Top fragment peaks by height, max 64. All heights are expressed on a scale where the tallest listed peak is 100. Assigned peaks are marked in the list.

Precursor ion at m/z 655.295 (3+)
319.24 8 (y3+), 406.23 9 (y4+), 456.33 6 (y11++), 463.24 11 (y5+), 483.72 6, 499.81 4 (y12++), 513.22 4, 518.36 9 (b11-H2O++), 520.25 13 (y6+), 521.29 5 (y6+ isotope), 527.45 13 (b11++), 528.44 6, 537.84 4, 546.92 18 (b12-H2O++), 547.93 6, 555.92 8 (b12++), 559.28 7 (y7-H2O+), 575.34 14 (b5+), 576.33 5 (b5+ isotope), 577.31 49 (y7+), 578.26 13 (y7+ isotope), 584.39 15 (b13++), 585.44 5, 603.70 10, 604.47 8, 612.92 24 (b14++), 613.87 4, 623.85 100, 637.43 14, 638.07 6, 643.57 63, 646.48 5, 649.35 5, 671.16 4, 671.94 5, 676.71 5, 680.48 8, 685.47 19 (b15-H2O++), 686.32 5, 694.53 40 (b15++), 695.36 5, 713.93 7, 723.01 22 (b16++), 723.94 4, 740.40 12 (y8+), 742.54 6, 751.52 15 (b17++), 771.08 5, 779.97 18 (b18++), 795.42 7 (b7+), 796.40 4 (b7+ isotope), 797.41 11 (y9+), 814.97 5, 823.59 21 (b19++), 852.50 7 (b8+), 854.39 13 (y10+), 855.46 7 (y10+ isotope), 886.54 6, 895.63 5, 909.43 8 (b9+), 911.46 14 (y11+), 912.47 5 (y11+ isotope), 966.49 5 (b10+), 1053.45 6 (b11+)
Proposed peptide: [TMT6plex]-GSGGSYGGGGSGGGYGGGSGSR (confidence 0.99)
Modified residues: a TMT 6/10/11-plex tag on the N-terminus
Calculated mass: 1962.8619 Da
Matched intensity: 60%
Cleavages seen: 14 of 21
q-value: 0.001
Protein match: Keratin, type I cytoskeletal 9 (KRT9, P35527)
Position in protein: 492-513
Species: Homo sapiens
Termini: one end was not made by the enzyme

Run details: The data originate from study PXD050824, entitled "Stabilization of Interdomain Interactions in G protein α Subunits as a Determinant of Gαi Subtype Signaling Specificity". The sample originates from Homo sapiens. Cleavage enzyme: trypsin. Run on Orbitrap Fusion, fragmented with CID. Fragment m/z values are accurate only to about 0.5.